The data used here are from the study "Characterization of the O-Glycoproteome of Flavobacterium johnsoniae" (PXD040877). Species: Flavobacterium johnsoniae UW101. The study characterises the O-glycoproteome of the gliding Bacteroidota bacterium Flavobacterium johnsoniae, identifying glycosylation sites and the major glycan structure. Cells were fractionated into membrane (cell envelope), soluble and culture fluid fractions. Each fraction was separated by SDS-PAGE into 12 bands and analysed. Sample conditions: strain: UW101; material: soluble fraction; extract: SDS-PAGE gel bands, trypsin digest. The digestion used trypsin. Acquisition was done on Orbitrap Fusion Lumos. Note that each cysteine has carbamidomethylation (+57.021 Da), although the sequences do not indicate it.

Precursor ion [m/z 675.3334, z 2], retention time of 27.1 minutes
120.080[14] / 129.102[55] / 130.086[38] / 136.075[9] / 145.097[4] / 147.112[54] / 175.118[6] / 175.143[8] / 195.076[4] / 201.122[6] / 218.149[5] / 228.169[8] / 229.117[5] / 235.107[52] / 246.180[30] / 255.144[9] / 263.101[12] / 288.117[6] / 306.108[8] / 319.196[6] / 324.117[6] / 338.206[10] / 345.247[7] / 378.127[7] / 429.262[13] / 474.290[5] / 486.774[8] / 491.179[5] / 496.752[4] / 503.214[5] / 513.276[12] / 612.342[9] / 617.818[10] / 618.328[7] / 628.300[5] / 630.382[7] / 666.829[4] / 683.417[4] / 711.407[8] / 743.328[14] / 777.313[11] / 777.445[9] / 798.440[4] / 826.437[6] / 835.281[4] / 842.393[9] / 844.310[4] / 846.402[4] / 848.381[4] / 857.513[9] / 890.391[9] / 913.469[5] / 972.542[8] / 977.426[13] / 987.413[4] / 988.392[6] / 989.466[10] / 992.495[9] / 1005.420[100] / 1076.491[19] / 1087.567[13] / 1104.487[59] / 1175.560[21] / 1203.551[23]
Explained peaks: 120.080: imm. F, 129.102: y1-H2O, 130.086: y1-NH3, 147.112: y1, 201.122: int(VE-CO), 228.169: y2-H2O, 229.117: int(VE), 235.107: a2, 246.180: y2, 263.101: b2, 345.247: y3, 378.127: b3, 429.262: y7++, 474.290: y4, 486.774: y8++, 503.214: b8++, 513.276: int(QRVE), 617.818: y10++, 777.313: b6, 857.513: y7, 972.542: y8, 977.426: a8, 987.413: b8-H2O, 988.392: b8-NH3, 1005.420: b8, 1076.491: a9, 1087.567: y9, 1104.487: b9, 1175.560: a10, 1203.551: b10
Sequences that fit: {"DFDDQRVEVVK": "99%"}
Formula: C58H92N16O21; Precursor mass error: -7.4 ppm; Explained intensity: 74%; Bond coverage: 9 of 10; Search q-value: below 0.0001; From protein: Ribose-phosphate pyrophosphokinase (Fjoh_0755, A5FLY3); Location: 262-272